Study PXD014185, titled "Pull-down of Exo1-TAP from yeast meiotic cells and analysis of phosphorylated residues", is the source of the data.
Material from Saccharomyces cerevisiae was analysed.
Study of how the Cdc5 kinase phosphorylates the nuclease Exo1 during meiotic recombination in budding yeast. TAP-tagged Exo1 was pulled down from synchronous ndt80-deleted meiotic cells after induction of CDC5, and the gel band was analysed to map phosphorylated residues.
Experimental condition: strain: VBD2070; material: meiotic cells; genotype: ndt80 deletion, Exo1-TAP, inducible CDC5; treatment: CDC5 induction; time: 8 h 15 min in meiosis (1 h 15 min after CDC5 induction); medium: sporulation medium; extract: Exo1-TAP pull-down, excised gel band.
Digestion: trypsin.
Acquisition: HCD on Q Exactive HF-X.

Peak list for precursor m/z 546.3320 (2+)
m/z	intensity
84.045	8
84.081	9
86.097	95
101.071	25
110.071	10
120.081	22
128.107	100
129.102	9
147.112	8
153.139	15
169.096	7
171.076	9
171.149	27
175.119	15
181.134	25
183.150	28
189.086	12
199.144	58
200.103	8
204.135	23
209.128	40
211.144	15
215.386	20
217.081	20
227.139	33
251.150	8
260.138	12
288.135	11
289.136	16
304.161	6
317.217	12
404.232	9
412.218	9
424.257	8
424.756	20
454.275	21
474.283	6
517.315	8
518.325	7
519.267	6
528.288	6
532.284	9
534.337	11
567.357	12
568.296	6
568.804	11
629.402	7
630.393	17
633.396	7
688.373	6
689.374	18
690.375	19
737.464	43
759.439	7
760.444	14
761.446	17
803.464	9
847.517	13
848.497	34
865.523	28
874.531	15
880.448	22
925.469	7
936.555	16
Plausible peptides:
#1 [Acetyl]-LAQGLLHLGK, moderate
Annotation: {"147.112": "y1", "204.135": "y2", "317.217": "y3", "454.275": "y4", "567.357": "y5", "737.464": "y7", "865.523": "y8", "936.555": "y9", "227.139": "b2", "412.218": "b4", "129.102": "y1-H2O", "848.497": "y8-NH3", "424.756": "y8-NH3++", "209.128": "b2-H2O", "128.107": "a1", "199.144": "a2", "200.103": "internal-AQ", "251.150": "internal-LH", "84.045": "immonium Q-NH3", "84.081": "immonium K-NH3", "86.097": "immonium L/I", "101.071": "immonium Q", "110.071": "immonium H"}